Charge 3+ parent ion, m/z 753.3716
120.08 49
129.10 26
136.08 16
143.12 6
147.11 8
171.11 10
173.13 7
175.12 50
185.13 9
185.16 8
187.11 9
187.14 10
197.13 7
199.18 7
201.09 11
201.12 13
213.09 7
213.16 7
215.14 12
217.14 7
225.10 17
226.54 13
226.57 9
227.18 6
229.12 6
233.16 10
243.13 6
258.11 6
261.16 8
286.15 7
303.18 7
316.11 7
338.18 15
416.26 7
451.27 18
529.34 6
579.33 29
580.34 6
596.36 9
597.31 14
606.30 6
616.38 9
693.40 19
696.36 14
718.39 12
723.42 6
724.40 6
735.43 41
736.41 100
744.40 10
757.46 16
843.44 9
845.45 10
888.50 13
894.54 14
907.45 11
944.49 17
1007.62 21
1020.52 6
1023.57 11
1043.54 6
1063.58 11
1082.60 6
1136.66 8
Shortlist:
1) IMEALGEADGDIVTFVTSFSR	strong
Calculated mass: 2257.0936 Da
Precursor error: -0.3 ppm
Share of listed intensity explained: 22%
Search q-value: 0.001
Source protein: PAS domain S-box (Ferpe_1899, H9UEK5)
Precursor neutral mass: 2257.093 Da
Order taken from the database: I1-A4, L5-I12, T17-S20
Fragment annotation: 175.12 y1, 597.31 y5, 696.36 y6, 843.44 y7, 944.49 y8, 1043.54 y9, 907.45 y17^2, 217.14 a2, 258.11 int(GEA), 316.11 int(EAD), 120.08 F immonium

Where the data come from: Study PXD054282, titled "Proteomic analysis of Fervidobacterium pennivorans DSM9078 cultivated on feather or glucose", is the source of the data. organism=Fervidobacterium pennivorans DSM 9078. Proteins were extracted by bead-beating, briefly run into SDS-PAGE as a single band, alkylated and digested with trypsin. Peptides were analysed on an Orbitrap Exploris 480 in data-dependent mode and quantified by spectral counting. Sample details: strain: DSM 9078; genome: CP003260. The peptides result from digestion with trypsin. Mass spectrometer used: Orbitrap Exploris 480.